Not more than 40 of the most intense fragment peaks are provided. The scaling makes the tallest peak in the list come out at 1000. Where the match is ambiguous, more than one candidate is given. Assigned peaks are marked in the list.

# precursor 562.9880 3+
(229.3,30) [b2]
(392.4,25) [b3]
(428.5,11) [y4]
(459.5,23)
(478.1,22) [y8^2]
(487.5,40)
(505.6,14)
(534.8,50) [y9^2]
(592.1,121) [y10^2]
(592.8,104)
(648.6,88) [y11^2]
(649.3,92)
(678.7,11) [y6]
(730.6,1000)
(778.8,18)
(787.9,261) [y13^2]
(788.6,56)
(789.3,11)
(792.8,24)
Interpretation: LDYLDLYLIHAPLK
Confidence: 0.99
Modified residues: none
Chemical formula: C82H127N17O21
Calculated monoisotopic mass: 1685.9392 Da
Mass error: +1.7 ppm
Intensity explained: 31%
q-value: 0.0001
Neutral mass: 1685.942 Da
Residues the ladder does not order: Y7-L8, I9-H10, A11-K14

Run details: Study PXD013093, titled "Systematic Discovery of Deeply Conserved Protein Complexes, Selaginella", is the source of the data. Sample: Selaginella moellendorffii. Sample details: run type: fraction series; material: green tissue; extract: native protein extract, size exclusion chromatography; fraction: SEC fraction 26. Digested with trypsin. Source instrument: Orbitrap Fusion Lumos. Fragments were measured at unit resolution, so match them within 0.5 m/z.